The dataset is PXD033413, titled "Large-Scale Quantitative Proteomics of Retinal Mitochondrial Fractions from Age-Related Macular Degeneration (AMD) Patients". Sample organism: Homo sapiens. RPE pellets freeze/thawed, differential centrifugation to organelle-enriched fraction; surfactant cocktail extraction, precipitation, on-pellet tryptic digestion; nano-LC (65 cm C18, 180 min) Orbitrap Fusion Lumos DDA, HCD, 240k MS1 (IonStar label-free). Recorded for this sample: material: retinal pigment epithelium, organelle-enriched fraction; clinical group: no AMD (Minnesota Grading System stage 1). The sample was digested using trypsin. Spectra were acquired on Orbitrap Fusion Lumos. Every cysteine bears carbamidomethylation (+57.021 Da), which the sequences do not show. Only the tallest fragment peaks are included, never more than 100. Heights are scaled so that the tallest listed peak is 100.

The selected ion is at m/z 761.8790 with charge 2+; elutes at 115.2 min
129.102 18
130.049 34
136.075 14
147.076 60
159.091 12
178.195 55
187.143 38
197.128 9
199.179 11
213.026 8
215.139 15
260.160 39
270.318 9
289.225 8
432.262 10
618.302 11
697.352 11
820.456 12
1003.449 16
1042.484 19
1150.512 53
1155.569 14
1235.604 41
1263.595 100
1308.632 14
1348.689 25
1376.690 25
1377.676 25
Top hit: TLDSWRDEFLIQ (prob. 0.90)
PTMs: none | Calculated mass: 1521.7464 Da | Mass error: -1.9 ppm | Bonds covered: 5 of 11 | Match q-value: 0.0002 | Protein: Ras-related protein Rab-7a (RAB7A, P51149) | Location: 98-109 | Organism: Homo sapiens | Specificity: one end was not made by the enzyme | Order not shown by the fragments: T1-L2, D3-E8
Assigned peaks: y1 at 147.076 | y2 at 260.160 | y10 at 1308.632 | b2 at 215.139 | b8 at 1003.449 | b9 at 1150.512 | b10 at 1263.595 | b11 at 1376.690 | y1-NH3 at 130.049 | b2-H2O at 197.128 | a2 at 187.143 | a10 at 1235.604 | a11 at 1348.689 | imm(W) at 159.091